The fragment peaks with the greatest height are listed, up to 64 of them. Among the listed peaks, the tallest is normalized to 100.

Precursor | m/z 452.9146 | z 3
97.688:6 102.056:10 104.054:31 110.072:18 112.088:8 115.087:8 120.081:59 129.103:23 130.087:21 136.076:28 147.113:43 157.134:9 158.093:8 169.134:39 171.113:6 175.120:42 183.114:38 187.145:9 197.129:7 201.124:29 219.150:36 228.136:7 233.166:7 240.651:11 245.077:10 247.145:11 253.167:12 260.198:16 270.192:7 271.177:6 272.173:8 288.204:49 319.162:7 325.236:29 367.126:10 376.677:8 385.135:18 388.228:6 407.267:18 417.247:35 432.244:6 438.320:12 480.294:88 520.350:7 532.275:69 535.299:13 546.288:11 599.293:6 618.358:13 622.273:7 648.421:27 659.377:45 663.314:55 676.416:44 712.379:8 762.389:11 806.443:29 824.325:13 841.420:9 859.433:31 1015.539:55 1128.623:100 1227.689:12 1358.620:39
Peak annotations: y1 175.120, y2 288.204, y3 417.247, y4 532.275, y5 663.314, y6 762.389, y7 859.433, y8 1015.539, y9 1128.623, y10 1227.689, y1-NH3 158.093, y2-H2O 270.192, y2-NH3 271.177, y7-H2O 841.420, b4-H2O 480.294, b4-H2O++ 240.651, b6-H2O 676.416, a1 102.056, a2 201.124, int(PV-CO) 169.134, int(PV) 197.129, int(DE) 245.077, Imm-M 104.054, Imm-R-NH3 112.088
Leading candidate: EVLRPVMDELR 99%
Calculated monoisotopic mass: 1355.7231 Da; Error: -0.8 ppm; Backbone bonds with an ion: 10 of 10; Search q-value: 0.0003; Protein: Guanosine-5'-triphosphate,3'-diphosphate pyrophosphatase (gppA, A0A3R8ZCY6); Protein positions: 191-201; Taxon: Enterobacter cloacae; Neutral mass: 1355.722 Da

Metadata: The origin of the sample is Enterobacter cloacae. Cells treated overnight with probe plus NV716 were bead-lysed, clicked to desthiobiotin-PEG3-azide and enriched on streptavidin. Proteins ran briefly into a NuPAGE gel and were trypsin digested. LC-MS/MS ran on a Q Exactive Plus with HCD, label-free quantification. Recorded for this sample: strain: ATCC 23355; material: cell lysate; extract: streptavidin enrichment of click-labelled proteins. The peptides come from proteins digested with trypsin. Spectra were acquired on Q Exactive Plus. Charge deconvolution was applied to those fragments whose charge was readable.